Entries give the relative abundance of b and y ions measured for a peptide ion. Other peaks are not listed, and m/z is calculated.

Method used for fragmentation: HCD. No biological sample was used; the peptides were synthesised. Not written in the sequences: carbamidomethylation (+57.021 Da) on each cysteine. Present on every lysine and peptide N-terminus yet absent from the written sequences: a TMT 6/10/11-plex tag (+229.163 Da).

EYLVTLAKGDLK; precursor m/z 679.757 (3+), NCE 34
MZ:359.213, y:6299, ann:b1; MZ:376.276, y:2600, ann:y1; MZ:489.360, y:9199, ann:y2;
MZ:509.837, y:2100, ann:y5 2+; MZ:522.276, y:2700, ann:b2; MZ:545.355, y:3201, ann:y6 2+;
MZ:601.897, y:1801, ann:y7 2+; MZ:604.387, y:800, ann:y3; MZ:635.360, y:3501, ann:b3;
MZ:652.421, y:4399, ann:y8 2+; MZ:661.408, y:3999, ann:y4; MZ:688.931, y:4199, ann:b8 2+;
MZ:701.955, y:4399, ann:y9 2+; MZ:717.442, y:500, ann:b9 2+; MZ:734.429, y:2800, ann:b4;
MZ:758.497, y:2100, ann:y10 2+; MZ:774.956, y:10000, ann:b10 2+; MZ:831.498, y:800, ann:b11 2+;
MZ:835.476, y:1300, ann:b5; MZ:840.029, y:3701, ann:y11 2+; MZ:948.560, y:800, ann:b6;
MZ:1018.666, y:500, ann:y5; MZ:1089.703, y:500, ann:y6; MZ:1202.787, y:200, ann:y7;
MZ:1303.835, y:400, ann:y8

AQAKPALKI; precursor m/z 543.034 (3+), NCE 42
MZ:301.207, y:4043, ann:b1; MZ:429.284, y:7871, ann:b4 2+; MZ:477.810, y:213, ann:b5 2+;
MZ:489.360, y:3403, ann:y2; MZ:500.303, y:2766, ann:b3; MZ:513.329, y:2979, ann:b6 2+;
MZ:564.399, y:1277, ann:y6 2+; MZ:569.871, y:1702, ann:b7 2+; MZ:599.918, y:1702, ann:y7 2+;
MZ:602.444, y:2128, ann:y3; MZ:663.947, y:1489, ann:y8 2+; MZ:673.481, y:1277, ann:y4;
MZ:770.534, y:10000, ann:y5; MZ:857.561, y:1064, ann:b4; MZ:1025.651, y:213, ann:b6

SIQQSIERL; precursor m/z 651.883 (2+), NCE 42
MZ:132.102, y:700, ann:y1; MZ:288.203, y:6699, ann:y2; MZ:317.202, y:8999, ann:b1;
MZ:417.246, y:1801, ann:y3; MZ:430.286, y:7998, ann:b2; MZ:558.345, y:10000, ann:b3;
MZ:586.335, y:2500, ann:b8 2+; MZ:617.362, y:1500, ann:y5; MZ:686.403, y:6201, ann:b4;
MZ:745.420, y:2600, ann:y6; MZ:773.435, y:8101, ann:b5; MZ:873.479, y:3401, ann:y7;
MZ:886.520, y:1700, ann:b6; MZ:986.563, y:2000, ann:y8; MZ:1015.562, y:2500, ann:b7

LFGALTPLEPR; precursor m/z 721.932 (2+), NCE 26
MZ:175.119, y:300, ann:y1; MZ:272.172, y:10000, ann:y2; MZ:343.254, y:2900, ann:b1;
MZ:401.214, y:100, ann:y3; MZ:490.323, y:1300, ann:b2; MZ:547.344, y:300, ann:b3;
MZ:611.351, y:900, ann:y5; MZ:618.381, y:700, ann:b4; MZ:712.399, y:600, ann:y6;
MZ:731.465, y:900, ann:b5; MZ:832.513, y:2500, ann:b6; MZ:896.520, y:200, ann:y8;
MZ:953.541, y:1200, ann:y9; MZ:1042.650, y:400, ann:b8; MZ:1100.610, y:2300, ann:y10;
MZ:1171.692, y:6401, ann:b9

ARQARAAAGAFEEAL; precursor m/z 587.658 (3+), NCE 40
MZ:132.102, y:6001, ann:y1; MZ:203.139, y:2800, ann:y2; MZ:229.158, y:200, ann:b2 2+;
MZ:301.207, y:300, ann:b1; MZ:406.756, y:700, ann:b5 2+; MZ:442.275, y:200, ann:b6 2+;
MZ:457.308, y:400, ann:b2; MZ:477.793, y:200, ann:b7 2+; MZ:513.312, y:300, ann:b8 2+;
MZ:541.823, y:3101, ann:b9 2+; MZ:577.341, y:9399, ann:b10 2+; MZ:650.875, y:5601, ann:b11 2+;
MZ:715.397, y:10000, ann:b12 2+; MZ:779.918, y:4500, ann:b13 2+; MZ:815.437, y:200, ann:b14 2+